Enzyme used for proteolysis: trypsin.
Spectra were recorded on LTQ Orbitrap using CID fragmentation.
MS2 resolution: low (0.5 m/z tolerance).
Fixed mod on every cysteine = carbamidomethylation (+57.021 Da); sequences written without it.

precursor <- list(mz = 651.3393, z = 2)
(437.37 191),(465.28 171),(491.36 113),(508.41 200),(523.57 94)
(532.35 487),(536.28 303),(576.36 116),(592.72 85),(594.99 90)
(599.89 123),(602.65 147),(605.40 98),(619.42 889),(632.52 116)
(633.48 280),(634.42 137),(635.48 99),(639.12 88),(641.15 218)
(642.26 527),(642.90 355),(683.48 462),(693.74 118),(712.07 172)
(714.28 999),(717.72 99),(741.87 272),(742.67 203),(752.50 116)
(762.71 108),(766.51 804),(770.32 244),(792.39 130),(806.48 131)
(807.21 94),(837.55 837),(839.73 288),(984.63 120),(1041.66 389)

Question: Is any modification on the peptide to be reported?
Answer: Yes. The peptide carries the following: oxidation on M10.

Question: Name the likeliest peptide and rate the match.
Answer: LFGFAFSPLM[Oxidation]R (99%)

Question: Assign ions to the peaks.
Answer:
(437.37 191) a4,(465.28 171) b4,(491.36 113) unknown,(508.41 200) a5,(523.57 94) unknown
(532.35 487) y4,(536.28 303) b5,(576.36 116) unknown,(592.72 85) unknown,(594.99 90) y10++
(599.89 123) unknown,(602.65 147) unknown,(605.40 98) unknown,(619.42 889) y5,(632.52 116) unknown
(633.48 280) unknown,(634.42 137) unknown,(635.48 99) unknown,(639.12 88) unknown,(641.15 218) unknown
(642.26 527) precursor-H2O++,(642.90 355) unknown,(683.48 462) b6,(693.74 118) unknown,(712.07 172) unknown
(714.28 999) unknown,(717.72 99) unknown,(741.87 272) unknown,(742.67 203) unknown,(752.50 116) b7-H2O
(762.71 108) unknown,(766.51 804) y6,(770.32 244) unknown,(792.39 130) unknown,(806.48 131) unknown
(807.21 94) unknown,(837.55 837) y7,(839.73 288) unknown,(984.63 120) y8,(1041.66 389) y9

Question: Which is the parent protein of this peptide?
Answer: Dedicator of cytokinesis protein 3 (Dock3, Q8CIQ7), residues 522 to 532.

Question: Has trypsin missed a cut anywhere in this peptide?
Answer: None.

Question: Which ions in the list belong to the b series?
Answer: b4, b5 and b6.

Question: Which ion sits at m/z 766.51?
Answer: You are looking at y6 at m/z 766.51, which corresponds to the last 6 residues (FSPLMR), charge 1+.